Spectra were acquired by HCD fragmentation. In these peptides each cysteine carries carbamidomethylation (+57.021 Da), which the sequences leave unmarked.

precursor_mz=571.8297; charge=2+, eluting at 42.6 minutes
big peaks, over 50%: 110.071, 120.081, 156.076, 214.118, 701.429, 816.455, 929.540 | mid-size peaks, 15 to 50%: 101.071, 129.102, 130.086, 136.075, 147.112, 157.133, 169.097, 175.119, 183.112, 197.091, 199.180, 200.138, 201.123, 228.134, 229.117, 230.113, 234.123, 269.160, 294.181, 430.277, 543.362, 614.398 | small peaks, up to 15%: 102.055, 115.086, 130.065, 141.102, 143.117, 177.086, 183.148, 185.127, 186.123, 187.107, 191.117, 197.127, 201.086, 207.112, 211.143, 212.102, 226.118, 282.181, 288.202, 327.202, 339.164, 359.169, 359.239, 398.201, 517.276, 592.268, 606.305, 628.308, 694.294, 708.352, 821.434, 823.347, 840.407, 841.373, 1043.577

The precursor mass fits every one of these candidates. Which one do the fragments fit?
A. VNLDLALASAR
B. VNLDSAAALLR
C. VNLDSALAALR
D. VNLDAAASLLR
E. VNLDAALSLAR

Final answer: C, VNLDSALAALR.

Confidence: very high
Annotation:
214.118 → b2
816.455 → y8
701.429 → y7
929.540 → y9
175.119 → y1
197.091 → b2-NH3
430.277 → y4
543.362 → y5
614.398 → y6
1043.577 → y10
186.123 → a2
359.239 → y3
327.202 → b3
288.202 → y2